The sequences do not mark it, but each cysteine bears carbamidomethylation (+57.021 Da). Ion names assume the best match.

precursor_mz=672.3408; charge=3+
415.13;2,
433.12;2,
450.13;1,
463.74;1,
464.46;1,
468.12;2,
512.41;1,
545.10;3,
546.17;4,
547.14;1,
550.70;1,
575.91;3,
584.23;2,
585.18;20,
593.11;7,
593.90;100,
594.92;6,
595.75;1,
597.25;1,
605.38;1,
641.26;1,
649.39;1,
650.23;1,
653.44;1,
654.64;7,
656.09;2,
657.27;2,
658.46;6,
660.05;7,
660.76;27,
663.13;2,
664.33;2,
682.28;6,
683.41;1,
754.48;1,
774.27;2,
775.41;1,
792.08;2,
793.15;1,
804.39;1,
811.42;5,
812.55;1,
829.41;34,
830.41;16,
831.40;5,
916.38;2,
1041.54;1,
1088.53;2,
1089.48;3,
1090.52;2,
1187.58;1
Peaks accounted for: y(10) = 1089.48, y(11)^2 +P = 593.90, b(7) = 829.41, b(7)-H2O = 811.42, b(7)-H2O iso1 = 812.55, b(7) iso1 = 830.41, y(10) iso1 = 1090.52
Candidate: [Carbamyl]-TNRVMALPDEQATLDLGK
How sure: 30%
Other possibilities: none in contention
Measured neutral mass: 2014.001 Da

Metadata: Digest: trypsin. Instrument = Orbitrap Exploris 480; fragmentation = CID. Low-resolution MS/MS; allow 0.5 m/z on fragment masses.